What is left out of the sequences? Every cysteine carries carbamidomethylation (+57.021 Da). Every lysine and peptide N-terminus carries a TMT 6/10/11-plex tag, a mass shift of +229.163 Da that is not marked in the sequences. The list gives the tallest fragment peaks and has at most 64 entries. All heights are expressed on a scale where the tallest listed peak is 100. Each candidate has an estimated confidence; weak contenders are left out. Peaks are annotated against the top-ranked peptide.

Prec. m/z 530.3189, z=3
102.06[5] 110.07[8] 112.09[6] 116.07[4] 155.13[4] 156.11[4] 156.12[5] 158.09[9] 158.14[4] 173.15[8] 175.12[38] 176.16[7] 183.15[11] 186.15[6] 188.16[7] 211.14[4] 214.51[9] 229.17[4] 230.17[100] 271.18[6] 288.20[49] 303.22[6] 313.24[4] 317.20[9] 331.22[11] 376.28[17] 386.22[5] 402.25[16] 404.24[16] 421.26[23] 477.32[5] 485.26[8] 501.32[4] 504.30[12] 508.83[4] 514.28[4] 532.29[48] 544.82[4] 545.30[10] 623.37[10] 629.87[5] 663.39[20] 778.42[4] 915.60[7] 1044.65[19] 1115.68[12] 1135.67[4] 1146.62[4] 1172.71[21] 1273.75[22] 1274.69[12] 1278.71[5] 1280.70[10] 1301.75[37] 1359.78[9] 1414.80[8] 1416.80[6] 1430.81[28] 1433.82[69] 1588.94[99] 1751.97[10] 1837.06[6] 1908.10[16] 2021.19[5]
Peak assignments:
- 175.12: y1 +R
- 288.20: y2 +L
- 545.30: y5 +AGE
- 544.82: y8^2 +GKE
- 629.87: y10^2 +AV
- 331.22: b1 +T
- 402.25: b2 +A
- 501.32: b3 +V
- 915.60: b5 +GK
- 1044.65: b6 +E
- 1115.68: b7 +A
- 1172.71: b8 +G
- 1301.75: b9 +E
- 158.09: y1-NH3
- 271.18: y2-NH3
- 303.22: a1
- 1273.75: a9
- 1588.94: p
- 102.06: imm. E
- 112.09: imm. R-NH3
- 230.17: intact tag
Best match: TAVGKEAGELR 0.99
PTMs: only the fixed ones | Formula: C63[13C]8H123N17[15N]2O21 | Theoretical neutral mass: 1587.9350 Da | Share of listed intensity explained: 51% | Cleavages seen: 9 of 10 | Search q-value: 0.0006 | Source protein: Rootletin (CROCC, Q5TZA2) | Location: 1255-1265 | Precursor neutral mass: 1587.935 Da | Order taken from the database: G4-K5

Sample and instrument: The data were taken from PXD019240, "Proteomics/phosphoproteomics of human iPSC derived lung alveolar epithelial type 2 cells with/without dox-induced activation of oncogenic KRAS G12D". In terms of species, the sample is from Homo sapiens. Sample details: strain: iPSC line with NKX2-1 GFP and SFTPC tdTomato reporters; material: iPSC-derived alveolar epithelial type 2 cells; genotype: doxycycline-inducible KRAS G12D in AAVS1; extract: whole proteome; tmt mix: doxycycline vs vehicle. The sample was digested using trypsin. The spectra were recorded on Q Exactive HF-X. Note that fragments of known charge are reported as if singly charged.